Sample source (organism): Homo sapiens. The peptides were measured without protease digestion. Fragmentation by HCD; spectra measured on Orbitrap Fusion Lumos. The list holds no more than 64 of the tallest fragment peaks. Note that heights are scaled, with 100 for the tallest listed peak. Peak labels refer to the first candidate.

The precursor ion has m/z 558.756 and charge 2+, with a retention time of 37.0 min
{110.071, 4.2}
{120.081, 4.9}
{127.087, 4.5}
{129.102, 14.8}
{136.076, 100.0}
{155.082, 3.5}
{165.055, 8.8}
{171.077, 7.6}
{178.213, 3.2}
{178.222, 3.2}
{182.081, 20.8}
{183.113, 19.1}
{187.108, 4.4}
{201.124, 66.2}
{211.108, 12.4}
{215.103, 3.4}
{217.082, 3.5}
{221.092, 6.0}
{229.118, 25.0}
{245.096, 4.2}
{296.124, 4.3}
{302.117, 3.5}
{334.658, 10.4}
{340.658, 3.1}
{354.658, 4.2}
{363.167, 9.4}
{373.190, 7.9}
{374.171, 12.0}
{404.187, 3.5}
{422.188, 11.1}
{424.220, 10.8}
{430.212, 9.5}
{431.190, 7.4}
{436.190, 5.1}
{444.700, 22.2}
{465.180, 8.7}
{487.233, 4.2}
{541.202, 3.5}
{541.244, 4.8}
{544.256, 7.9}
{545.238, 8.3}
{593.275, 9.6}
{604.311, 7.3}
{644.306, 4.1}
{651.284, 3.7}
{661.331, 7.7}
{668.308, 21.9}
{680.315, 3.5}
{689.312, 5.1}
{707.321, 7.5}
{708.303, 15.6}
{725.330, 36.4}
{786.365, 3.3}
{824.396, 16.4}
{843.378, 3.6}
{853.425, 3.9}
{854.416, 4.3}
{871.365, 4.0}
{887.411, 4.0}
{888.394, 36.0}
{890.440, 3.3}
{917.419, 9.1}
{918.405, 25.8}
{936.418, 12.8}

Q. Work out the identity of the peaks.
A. y1 182.081 | y2 296.124 | y3 424.220 | y5 668.308 | y5 2+ 334.658 | y6 725.330 | y6 2+ 363.167 | y7 888.394 | y7 2+ 444.700 | b2 229.118 | y5-CH4SO 604.311 | y5-NH3 651.284 | y6-CH4SO 661.331 | y6-NH3 708.303 | y6-NH3 2+ 354.658 | y7-CH4SO 824.396 | y7-NH3 871.365 | y7-NH3 2+ 436.190 | b2-H2O 211.108 | b3-H2O 374.171 | b4-H2O 431.190 | b8-H2O 917.419 | b8-NH3 918.405 | a2 201.124 | internal GP-CO 127.087 | internal GP 155.082 | internal YG 221.092 | internal PM[+15.9949] 245.096 | internal GPM[+15.9949] 302.117 | internal PM[+15.9949]K 373.190 | internal GPM[+15.9949]K 430.212 | internal YGPM[+15.9949] 465.180 | internal PM[+15.9949]KN 487.233 | Imm-Y 136.076

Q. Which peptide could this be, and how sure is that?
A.
1. EVYGPM[+15.9949]KNY (0.99)

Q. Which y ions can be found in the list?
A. y1, y2, y3, y5, y6 and y7.

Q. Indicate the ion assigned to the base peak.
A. m/z 136.076 corresponds to Imm-Y, i.e. the immonium ion of tyrosine.